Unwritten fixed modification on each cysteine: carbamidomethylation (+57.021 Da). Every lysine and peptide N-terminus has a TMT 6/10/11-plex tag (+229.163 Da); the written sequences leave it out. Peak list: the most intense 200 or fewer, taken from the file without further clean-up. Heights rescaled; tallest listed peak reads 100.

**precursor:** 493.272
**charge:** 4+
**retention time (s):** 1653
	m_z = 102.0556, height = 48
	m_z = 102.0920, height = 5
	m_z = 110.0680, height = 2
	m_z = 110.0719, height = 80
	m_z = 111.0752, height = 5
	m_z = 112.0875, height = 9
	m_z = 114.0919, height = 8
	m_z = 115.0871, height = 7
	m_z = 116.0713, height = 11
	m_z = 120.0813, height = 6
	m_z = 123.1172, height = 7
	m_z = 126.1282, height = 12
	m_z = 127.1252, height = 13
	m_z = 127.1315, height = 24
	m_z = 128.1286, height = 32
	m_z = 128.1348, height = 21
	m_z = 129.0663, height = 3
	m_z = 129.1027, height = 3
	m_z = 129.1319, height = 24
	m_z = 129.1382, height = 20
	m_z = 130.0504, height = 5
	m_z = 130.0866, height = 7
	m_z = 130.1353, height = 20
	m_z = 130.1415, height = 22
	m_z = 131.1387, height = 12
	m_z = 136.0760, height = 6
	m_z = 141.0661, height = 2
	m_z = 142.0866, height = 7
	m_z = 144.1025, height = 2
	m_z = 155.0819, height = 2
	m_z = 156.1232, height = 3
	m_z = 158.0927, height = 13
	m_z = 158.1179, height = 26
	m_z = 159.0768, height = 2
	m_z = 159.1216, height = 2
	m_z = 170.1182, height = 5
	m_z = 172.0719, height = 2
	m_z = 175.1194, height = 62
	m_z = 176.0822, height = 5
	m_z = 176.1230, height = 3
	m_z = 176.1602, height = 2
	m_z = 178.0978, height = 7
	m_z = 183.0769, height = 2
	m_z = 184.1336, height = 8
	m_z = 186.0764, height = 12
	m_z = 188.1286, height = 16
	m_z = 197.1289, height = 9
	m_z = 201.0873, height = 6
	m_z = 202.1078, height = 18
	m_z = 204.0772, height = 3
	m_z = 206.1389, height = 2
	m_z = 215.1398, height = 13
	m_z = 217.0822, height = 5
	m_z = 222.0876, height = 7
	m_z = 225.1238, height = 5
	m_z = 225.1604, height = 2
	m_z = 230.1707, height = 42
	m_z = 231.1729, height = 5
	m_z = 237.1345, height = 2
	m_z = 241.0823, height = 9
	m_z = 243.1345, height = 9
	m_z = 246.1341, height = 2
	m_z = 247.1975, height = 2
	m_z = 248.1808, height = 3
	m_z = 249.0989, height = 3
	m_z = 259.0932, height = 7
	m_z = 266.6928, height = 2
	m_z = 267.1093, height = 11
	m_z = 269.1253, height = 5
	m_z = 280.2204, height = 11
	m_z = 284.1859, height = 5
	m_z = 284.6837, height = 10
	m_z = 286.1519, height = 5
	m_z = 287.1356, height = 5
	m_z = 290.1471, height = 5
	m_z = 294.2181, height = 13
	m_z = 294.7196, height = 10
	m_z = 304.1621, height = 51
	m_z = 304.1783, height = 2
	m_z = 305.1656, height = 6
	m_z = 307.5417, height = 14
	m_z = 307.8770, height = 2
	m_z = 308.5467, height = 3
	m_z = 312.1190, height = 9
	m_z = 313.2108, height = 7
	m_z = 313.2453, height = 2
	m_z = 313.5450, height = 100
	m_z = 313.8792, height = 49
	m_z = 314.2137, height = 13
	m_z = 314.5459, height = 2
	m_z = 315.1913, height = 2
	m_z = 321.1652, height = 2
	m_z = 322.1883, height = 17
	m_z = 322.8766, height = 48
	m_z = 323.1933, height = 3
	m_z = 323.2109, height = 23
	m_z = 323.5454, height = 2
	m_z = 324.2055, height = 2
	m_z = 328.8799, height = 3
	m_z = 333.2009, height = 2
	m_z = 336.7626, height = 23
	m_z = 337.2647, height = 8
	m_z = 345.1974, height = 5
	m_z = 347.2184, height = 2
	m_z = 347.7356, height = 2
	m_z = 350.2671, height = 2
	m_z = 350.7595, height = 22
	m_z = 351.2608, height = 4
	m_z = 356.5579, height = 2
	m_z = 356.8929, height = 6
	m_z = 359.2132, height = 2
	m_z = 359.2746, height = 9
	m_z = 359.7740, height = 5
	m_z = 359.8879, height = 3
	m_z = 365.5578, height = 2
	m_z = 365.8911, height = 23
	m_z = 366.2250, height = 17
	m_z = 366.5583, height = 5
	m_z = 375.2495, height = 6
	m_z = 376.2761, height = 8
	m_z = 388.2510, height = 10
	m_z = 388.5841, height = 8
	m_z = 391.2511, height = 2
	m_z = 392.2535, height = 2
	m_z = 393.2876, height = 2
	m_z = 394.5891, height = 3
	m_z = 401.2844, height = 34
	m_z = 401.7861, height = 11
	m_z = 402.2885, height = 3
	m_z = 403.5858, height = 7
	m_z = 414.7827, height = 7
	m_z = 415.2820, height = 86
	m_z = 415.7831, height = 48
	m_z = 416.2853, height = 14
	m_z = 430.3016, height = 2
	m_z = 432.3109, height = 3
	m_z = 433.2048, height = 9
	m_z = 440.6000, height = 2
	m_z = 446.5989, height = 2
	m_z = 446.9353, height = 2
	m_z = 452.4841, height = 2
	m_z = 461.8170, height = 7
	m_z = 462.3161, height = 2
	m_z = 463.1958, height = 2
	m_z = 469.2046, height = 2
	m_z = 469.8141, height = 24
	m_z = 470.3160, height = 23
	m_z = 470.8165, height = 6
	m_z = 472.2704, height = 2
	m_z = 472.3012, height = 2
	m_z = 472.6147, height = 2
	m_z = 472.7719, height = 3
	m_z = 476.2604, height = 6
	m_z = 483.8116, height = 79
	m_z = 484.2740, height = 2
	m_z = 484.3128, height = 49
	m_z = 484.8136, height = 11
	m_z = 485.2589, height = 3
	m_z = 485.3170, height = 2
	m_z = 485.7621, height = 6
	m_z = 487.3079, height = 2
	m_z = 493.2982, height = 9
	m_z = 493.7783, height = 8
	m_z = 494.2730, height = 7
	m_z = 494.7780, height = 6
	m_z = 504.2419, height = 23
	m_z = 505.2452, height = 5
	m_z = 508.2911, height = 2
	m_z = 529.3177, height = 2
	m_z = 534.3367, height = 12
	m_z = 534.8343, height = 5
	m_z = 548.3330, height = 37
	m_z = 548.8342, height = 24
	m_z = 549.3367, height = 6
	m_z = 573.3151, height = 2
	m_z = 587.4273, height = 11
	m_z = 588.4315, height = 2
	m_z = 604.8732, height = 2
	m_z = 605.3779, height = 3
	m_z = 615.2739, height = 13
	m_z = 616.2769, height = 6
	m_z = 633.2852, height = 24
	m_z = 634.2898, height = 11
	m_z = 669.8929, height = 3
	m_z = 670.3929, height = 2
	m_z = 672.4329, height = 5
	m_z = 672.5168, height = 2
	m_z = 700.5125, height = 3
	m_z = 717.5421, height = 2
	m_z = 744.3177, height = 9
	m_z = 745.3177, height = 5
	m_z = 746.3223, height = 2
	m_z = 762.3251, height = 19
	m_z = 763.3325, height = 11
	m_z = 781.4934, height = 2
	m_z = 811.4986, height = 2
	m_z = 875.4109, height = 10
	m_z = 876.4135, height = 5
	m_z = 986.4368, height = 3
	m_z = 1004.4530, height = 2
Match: KIQ(deam)HELEEAEER
Certainty: 0.50
Runners-up: KLQ(deam)HELEEAEER, probability 0.50
Measured neutral mass: 1969.059 Da
Ions assigned for the first candidate: 415.28 b3²⁺ | 110.07 immonium H | 483.81 b4²⁺ | 175.12 y1 | 304.16 y2 | 484.31 b4²⁺ isotope | 322.88 b4³⁺ | 102.06 immonium E | 415.78 b3²⁺ isotope | 230.17 tag ion | 548.33 b5²⁺ | 128.13 reporter | 129.13 reporter | 548.83 b5²⁺ isotope | 127.13 reporter | 633.29 y5 | 365.89 b5³⁺ | 504.24 y4 | 323.21 b4³⁺ isotope | 130.14 reporter | 350.76 b2²⁺ | 128.13 reporter | 129.14 reporter | 130.14 reporter | 762.33 y6 | 366.23 b5³⁺ isotope | 416.29 b3²⁺ 2nd isotope | 127.13 reporter | 294.22 b1²⁺ | 615.27 y5-H2O | 215.14 int. IQ(deam)-CO | 158.09 y1-NH3 | 131.14 reporter | 126.13 reporter | 763.33 y6 isotope | 267.11 int. Q(deam)H | 634.29 y5 isotope | 587.43 b1 | 484.81 b4²⁺ 2nd isotope | 294.72 b1²⁺ isotope | 875.41 y7 | 112.09 immonium R-NH3 | 744.32 y6-H2O | 241.08 int. EE-H2O | 433.20 y3 | 243.13 int. IQ(deam) | 403.59 b6³⁺ | 259.09 int. EE | 549.34 b5²⁺ 2nd isotope | 305.17 y2 isotope | 201.09 int. EA | 616.28 y5-H2O isotope | 745.32 y6-H2O isotope | 287.14 y2-NH3 | 286.15 y2-H2O | 111.08 immonium H isotope | 876.41 y7 isotope | 366.56 b5³⁺ 2nd isotope | 505.25 y4 isotope | 231.17 tag ion isotope | 351.26 b2²⁺ isotope | 176.12 y1 isotope | 605.38 b6²⁺ isotope | 986.44 y8-H2O | 700.51 b2 | 672.52 a2 | 485.32 b4²⁺ 3rd isotope | 1004.45 y8 | 323.55 b4³⁺ 2nd isotope | 588.43 b1 isotope | 446.94 b7³⁺ isotope | 183.08 int. EA-H2O | 604.87 b6²⁺ | 746.32 y6-H2O 2nd isotope | 446.60 b7³⁺

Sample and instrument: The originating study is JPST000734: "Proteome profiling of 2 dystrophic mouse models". The sample derives from Mus musculus. Conditions of this sample: strain: C57BL/6 background; material: tibialis anterior muscle; health: mixed: healthy and Duchenne muscular dystrophy models; time: 16 weeks of age; multiplexed genotypes: wild type, mdx, mdx52 (3 mice each); fraction: IEF fraction 43. Peptides were generated by digestion with trypsin. Instrument used: Q Exactive. Fragmentation used: HCD.